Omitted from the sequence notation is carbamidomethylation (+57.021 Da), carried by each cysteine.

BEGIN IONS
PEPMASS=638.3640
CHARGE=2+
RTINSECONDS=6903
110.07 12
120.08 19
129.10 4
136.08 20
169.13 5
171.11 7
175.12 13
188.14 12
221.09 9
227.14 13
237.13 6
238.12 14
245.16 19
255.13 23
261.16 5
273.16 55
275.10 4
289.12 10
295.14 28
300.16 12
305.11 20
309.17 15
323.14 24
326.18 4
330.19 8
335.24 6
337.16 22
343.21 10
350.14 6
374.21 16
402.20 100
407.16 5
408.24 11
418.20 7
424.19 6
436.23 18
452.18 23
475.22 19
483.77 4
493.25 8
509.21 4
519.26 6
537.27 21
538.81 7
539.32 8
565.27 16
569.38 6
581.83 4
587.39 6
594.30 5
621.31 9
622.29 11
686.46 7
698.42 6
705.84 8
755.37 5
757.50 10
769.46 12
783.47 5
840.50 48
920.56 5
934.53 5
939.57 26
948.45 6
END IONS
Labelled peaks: immonium H = 110.07, y1 = 175.12, a4 = 309.17, y3-NH3 = 326.18, b4 = 337.16, y3 = 343.21, a5 = 408.24, b5 = 436.23, y10(2+) = 538.81, y10(2+) M+1 = 539.32, y5 = 569.38, y6 = 698.42, y7 = 769.46, y8 = 840.50, y9 = 939.57
Best hit: GAAHVAAELIPAR [99%]
Modifications: none
Calculated monoisotopic mass: 1274.7095 Da
Matched intensity: 25%
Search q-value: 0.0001
From protein: Manganese-exporting P-type ATPase (ctpC, P9WPT5)
Precursor neutral mass: 1274.713 Da
Residues whose order the peaks leave open: G1-A3, P11-A12

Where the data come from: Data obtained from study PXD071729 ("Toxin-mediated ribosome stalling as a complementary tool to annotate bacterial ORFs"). Derived from Mycobacterium tuberculosis H37Rv. Proteins were digested with trypsin. Instrument: Orbitrap Eclipse.